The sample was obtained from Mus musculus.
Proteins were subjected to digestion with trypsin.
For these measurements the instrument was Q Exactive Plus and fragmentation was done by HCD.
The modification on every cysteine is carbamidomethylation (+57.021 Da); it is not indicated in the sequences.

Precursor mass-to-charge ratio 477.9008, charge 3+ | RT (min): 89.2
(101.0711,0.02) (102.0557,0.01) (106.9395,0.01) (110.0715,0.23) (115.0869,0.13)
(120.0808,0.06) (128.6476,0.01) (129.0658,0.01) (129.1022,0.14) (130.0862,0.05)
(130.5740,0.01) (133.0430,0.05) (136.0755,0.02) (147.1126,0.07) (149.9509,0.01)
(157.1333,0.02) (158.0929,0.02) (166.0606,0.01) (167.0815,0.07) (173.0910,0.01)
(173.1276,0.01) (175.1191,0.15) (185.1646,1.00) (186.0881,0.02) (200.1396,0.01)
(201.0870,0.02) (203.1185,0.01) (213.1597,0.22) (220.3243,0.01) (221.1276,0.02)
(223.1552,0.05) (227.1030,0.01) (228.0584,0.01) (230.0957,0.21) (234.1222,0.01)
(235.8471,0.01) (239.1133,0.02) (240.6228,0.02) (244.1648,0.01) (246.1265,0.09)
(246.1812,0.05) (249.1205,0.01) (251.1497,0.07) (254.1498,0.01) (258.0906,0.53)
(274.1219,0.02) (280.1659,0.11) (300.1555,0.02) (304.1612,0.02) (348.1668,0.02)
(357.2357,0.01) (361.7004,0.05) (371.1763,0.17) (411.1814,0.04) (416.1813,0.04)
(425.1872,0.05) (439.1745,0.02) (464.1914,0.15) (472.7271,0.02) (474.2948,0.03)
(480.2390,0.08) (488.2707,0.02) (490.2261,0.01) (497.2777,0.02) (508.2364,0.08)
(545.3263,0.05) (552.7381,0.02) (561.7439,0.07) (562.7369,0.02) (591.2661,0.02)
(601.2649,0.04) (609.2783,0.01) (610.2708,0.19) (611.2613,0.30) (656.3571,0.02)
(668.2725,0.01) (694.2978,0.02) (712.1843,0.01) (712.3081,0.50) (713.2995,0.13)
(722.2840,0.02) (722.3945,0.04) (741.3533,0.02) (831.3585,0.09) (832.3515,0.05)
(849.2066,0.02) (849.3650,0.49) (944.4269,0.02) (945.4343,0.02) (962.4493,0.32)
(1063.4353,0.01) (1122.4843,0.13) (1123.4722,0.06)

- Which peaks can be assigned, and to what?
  [(175.1191, "y1"), (304.1612, "y2"), (464.1914, "y3"), (611.2613, "y4"), (712.3081, "y5"), (849.3650, "y6"), (425.1872, "y6++"), (962.4493, "y7"), (1122.4843, "y8"), (561.7439, "y8++"), (610.2708, "y9++"), (213.1597, "b2"), (158.0929, "y1-NH3"), (694.2978, "y5-H2O"), (831.3585, "y6-H2O"), (416.1813, "y6-H2O++"), (472.7271, "y7-H2O++"), (552.7381, "y8-H2O++"), (601.2649, "y9-H2O++"), (185.1646, "a2"), (223.1552, "internal LH-CO"), (230.0957, "internal PC-CO"), (239.1133, "internal HT"), (246.1265, "internal CL-CO"), (251.1497, "internal LH"), (258.0906, "internal PC"), (274.1219, "internal CL"), (371.1763, "internal LPC"), (411.1814, "internal CLH"), (508.2364, "internal PCLH"), (609.2783, "internal PCLHT"), (102.0557, "Imm-E"), (110.0715, "Imm-H"), (120.0808, "Imm-F"), (133.0430, "Imm-C(cam)")]

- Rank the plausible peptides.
  VLPCLHTFCER
How sure: 0.99

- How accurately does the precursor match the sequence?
  Theoretical m/z = 477.9006, thus error = +0.5 ppm.

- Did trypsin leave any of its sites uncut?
  Count: 0.